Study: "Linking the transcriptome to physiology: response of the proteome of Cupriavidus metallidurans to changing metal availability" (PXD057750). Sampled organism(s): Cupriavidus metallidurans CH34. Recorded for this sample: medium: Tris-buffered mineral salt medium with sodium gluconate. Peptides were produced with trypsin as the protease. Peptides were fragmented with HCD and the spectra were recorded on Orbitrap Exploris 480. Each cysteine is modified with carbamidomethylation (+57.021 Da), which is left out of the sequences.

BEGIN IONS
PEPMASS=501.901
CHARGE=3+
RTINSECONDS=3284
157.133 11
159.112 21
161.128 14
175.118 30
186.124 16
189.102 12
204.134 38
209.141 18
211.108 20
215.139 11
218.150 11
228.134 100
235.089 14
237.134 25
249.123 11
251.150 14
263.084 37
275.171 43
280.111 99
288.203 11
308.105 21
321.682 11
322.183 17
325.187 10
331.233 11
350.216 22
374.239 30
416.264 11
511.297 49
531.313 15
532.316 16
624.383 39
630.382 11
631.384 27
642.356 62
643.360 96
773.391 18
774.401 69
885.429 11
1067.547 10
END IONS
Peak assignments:
186.124  y2-18
204.134  y2
228.134  VAG internal
275.171  y3
280.111  a2
308.105  b2
350.216  VIH internal
374.239  y4
511.297  y5
624.383  y6
1067.547  y10
Peptide: CFEDDNVIHVAGK
Estimated probability: 99%
Mods: only the fixed ones | Elemental formula: C64H98N18O22S | Theoretical neutral mass: 1502.6824 Da | Share of listed intensity explained: 42% | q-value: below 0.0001 | Organism: Cupriavidus metallidurans | Measured neutral mass: 1502.681 Da